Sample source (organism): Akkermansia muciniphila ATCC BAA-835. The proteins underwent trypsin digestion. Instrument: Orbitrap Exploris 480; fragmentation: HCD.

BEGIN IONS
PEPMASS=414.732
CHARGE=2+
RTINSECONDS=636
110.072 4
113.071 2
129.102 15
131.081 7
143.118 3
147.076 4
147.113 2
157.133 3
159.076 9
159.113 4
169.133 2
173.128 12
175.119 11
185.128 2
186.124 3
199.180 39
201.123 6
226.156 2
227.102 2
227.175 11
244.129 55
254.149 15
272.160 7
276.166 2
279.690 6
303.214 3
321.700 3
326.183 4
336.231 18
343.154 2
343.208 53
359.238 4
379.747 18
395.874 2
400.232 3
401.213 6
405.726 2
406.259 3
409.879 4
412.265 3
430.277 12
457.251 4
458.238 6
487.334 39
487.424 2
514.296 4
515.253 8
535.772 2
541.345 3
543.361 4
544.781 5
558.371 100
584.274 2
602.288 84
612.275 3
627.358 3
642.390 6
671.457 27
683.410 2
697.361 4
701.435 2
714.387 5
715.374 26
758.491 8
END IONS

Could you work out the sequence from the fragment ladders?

The neutral mass of the precursor (m/z 414.732, 2+) is 827.449 Da.

The y series goes from the C-terminus, and its starting value is water plus a proton (19.018):
y1 175.119: +156.101 = R
y3 343.208: +168.089 = a gap (could be A + P, in either order)
y4 458.238: +115.030 = D
y5 515.253: +57.015 = G
y6 602.288: +87.035 = S
y7 715.374: +113.086 = L/I
Interval from the last y ion to the full peptide (MH+): 113.08 = L/I

Together the steps give LLSGD<168.089>R, with each open stretch written as its mass. I and L are not distinguished.

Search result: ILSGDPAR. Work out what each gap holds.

PA weighs 168.090, for the gap of 168.089.
Its calculated mass is 827.450 Da, and the precursor gives 827.449.

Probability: 0.99
Peak identities:
- 602.288: y(6)
- 343.208: y(3)
- 199.180: a(2)
- 715.374: y(7)
- 175.119: y(1)
- 227.175: b(2)
- 515.253: y(5)
- 458.238: y(4)
- 326.183: y(3)-NH3
- 697.361: y(7)-H2O
- 405.726: parent-H2O^2+
- 584.274: y(6)-H2O
Likely co-fragmented peptide: ASIAALRK (2+), giving y(1) 147.113, b(2) 159.076, b(3) 272.160, y(2) 303.214, y(4) 487.334, y(5) 558.371, y(6) 671.457, y(7) 758.491